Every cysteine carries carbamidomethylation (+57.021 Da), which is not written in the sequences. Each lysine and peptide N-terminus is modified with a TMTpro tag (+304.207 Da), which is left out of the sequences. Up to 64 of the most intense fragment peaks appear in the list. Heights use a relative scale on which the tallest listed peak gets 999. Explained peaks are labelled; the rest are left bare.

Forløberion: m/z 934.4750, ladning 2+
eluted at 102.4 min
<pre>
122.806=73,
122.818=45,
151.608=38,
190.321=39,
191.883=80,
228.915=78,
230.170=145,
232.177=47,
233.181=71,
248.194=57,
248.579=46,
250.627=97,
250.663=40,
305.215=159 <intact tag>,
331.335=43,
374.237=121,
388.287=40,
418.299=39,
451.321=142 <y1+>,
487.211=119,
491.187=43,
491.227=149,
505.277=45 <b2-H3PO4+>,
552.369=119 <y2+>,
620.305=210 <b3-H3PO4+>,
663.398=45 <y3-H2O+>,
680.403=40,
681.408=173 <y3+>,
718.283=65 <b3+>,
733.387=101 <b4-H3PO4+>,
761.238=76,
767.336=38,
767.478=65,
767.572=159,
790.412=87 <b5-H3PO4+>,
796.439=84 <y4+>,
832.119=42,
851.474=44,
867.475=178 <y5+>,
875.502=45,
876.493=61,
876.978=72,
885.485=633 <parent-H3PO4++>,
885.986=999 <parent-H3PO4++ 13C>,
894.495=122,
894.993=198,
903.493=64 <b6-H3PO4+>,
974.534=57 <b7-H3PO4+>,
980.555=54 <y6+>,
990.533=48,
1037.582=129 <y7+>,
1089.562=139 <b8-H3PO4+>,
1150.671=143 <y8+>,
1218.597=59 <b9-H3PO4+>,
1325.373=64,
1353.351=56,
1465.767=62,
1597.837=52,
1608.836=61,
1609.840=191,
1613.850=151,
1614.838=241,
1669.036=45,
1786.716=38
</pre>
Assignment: S(ph)MDLGIADETK - confident
Chemical formula: C64[13C]14H133N14[15N]4O29PS
Monoisotopic mass: 1866.9295 Da
Mass error: +3.2 ppm
Matched intensity: 52%
Protein match: Partitioning defective 3 homolog (Pard3, A5D6P2)
Location: 849-859
Taxon: Mus musculus

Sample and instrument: The sample material stems from Mus musculus. Experimental condition: material: whole brain; time: postnatal day 21; extract: phosphopeptide immunoaffinity enrichment. The protease used was trypsin. Spectra were acquired by HCD fragmentation; the instrument was Orbitrap Fusion.